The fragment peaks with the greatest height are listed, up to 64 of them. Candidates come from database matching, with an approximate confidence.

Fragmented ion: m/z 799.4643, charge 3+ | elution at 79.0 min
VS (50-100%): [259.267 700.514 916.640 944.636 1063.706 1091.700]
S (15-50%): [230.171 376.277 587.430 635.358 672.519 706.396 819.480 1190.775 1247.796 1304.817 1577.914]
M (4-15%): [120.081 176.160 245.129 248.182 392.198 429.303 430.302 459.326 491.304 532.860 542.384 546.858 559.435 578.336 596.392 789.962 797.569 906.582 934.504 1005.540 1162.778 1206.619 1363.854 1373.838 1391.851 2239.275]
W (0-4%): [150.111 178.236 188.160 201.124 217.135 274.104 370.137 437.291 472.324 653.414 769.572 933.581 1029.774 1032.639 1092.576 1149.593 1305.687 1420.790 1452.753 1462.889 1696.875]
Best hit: [TMT6plex]-K[TMT6plex]IPFFVGGSADLAGSN[Deamidated]K[TMT6plex] 99%
Mass error: -0.4 ppm
Species: Bacillus subtilis
Precursor neutral mass: 2395.371 Da
Assignments: 376.277 [y1] | 491.304 [y2] | 578.336 [y3] | 635.358 [y4] | 706.396 [y5] | 819.480 [y6] | 934.504 [y7] | 1005.540 [y8] | 1092.576 [y9] | 1149.593 [y10] | 1206.619 [y11] | 1305.687 [y12] | 1452.753 [y13] | 1696.875 [y15] | 587.430 [b1] | 700.514 [b2] | 797.569 [b3] | 944.636 [b4] | 1091.700 [b5] | 1190.775 [b6] | 1247.796 [b7] | 1304.817 [b8] | 1391.851 [b9] | 1462.889 [b10] | 1577.914 [b11] | 1373.838 [b9-H2O] | 559.435 [a1] | 672.519 [a2] | 769.572 [a3] | 916.640 [a4] | 1063.706 [a5] | 1162.778 [a6] | 1363.854 [a9] | 217.135 [internal PF-CO] | 245.129 [internal PF] | 274.104 [internal SAD] | 392.198 [internal PFF] | 120.081 [imm F] | 230.171 [cleaved tag]

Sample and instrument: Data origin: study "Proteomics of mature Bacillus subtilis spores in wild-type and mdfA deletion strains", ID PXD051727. Sampled organism(s): Bacillus subtilis PY79. Recorded for this sample: strain: PY79; material: mature spores; extract: high pH reversed-phase peptide fraction; fraction: 7. Protease for the digest: trypsin. Which instrument? Orbitrap Fusion.